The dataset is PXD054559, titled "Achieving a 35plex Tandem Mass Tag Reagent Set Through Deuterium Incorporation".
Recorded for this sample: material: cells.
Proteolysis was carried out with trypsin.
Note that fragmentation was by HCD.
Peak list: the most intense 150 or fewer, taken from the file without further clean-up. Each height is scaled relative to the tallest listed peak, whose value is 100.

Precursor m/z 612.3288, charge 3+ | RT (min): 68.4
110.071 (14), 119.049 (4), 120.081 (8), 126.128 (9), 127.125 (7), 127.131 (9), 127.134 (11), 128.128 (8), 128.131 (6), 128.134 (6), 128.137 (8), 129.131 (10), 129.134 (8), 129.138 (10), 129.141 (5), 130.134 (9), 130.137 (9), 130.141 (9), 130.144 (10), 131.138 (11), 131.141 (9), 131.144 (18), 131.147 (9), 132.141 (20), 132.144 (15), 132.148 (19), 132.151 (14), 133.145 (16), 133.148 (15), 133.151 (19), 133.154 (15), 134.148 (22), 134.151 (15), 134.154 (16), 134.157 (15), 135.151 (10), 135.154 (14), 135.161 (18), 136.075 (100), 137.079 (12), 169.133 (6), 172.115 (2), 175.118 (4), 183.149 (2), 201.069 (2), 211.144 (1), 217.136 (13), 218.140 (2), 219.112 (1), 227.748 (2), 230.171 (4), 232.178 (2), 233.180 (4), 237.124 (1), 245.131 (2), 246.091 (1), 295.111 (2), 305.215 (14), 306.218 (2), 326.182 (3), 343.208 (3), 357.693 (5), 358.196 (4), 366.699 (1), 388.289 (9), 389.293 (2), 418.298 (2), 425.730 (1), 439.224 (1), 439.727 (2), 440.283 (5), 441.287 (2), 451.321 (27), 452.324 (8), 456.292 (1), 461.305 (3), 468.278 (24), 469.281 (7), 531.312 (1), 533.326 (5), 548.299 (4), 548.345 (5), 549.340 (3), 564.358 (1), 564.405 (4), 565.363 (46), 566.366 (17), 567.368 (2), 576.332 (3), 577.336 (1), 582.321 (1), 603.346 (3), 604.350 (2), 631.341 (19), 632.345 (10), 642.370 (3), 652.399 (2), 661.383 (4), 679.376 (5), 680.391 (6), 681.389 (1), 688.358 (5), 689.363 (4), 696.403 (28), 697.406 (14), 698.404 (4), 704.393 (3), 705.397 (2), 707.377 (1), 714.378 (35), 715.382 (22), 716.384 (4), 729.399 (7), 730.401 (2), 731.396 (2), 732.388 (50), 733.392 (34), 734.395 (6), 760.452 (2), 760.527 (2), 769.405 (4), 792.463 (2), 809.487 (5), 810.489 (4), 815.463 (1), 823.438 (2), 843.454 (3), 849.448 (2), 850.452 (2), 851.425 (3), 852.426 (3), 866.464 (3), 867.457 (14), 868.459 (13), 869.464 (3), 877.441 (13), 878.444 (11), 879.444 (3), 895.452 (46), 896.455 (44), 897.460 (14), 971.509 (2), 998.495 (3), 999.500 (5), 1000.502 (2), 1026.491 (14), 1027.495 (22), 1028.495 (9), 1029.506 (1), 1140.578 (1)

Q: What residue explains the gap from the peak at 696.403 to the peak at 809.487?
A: The spacing comes out at 113.084. That corresponds to leucine or isoleucine (L/I), residue mass 113.084.

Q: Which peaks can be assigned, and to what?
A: y1 = 451.321; y2 = 565.363; y3 = 696.403; y4 = 809.487; b1 = 468.278; b2 = 631.341; b3 = 732.388; b4 = 895.452; b5 = 1026.491; y3-NH3 = 679.376; y4-NH3 = 792.463; b3-H2O = 714.378; b4-H2O = 877.441; a1 = 440.283; a2 = 603.346; a3 = 704.393; a4 = 867.457; a5 = 998.495; int. MI-CO = 217.136; int. MI = 245.131; int. MN = 246.091; int. YM = 295.111; immonium Y = 136.075; cleaved tag = 305.215; reporter ion = 126.128; reporter ion = 127.125; reporter ion = 127.131; reporter ion = 127.134; reporter ion = 128.128; reporter ion = 128.131; reporter ion = 128.134; reporter ion = 128.137; reporter ion = 129.131; reporter ion = 129.134; reporter ion = 129.138; reporter ion = 129.141; reporter ion = 130.134; reporter ion = 130.137; reporter ion = 130.141; reporter ion = 130.144; reporter ion = 131.138; reporter ion = 131.141; reporter ion = 131.144; reporter ion = 131.147; reporter ion = 132.141; reporter ion = 132.144; reporter ion = 132.148; reporter ion = 132.151; reporter ion = 133.145; reporter ion = 133.148; reporter ion = 133.151; reporter ion = 133.154; reporter ion = 134.148; reporter ion = 134.151; reporter ion = 134.154; reporter ion = 134.157; reporter ion = 135.151; reporter ion = 135.154; reporter ion = 135.161; immonium Y M+1 = 137.079; int. MI-CO M+1 = 218.140; cleaved tag M+1 = 306.218; a1 M+1 = 441.287; y1 M+1 = 452.324; b1 M+1 = 469.281; y2 M+1 = 566.366; y2 M+2 = 567.368; a2 M+1 = 604.350; b2 M+1 = 632.345; y3 M+1 = 697.406; y3 M+2 = 698.404; a3 M+1 = 705.397; b3-H2O M+1 = 715.382; b3-H2O M+2 = 716.384; b3 M+1 = 733.392; b3 M+2 = 734.395; y4 M+1 = 810.489; a4 M+1 = 868.459; a4 M+2 = 869.464; b4-H2O M+1 = 878.444; b4-H2O M+2 = 879.444; b4 M+1 = 896.455; b4 M+2 = 897.460

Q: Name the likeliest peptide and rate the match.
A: [TMTpro]-YYTYMIMNK[TMTpro] [0.99]

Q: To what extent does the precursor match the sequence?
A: Error -0.5 ppm vs. calculated m/z 612.3291.

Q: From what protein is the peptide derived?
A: Complement C3 (C3, Q2UVX4, Bos taurus), residues 487 to 495.

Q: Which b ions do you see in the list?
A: b1, b2, b3, b4 and b5.

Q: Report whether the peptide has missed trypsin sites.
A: No missed cleavages.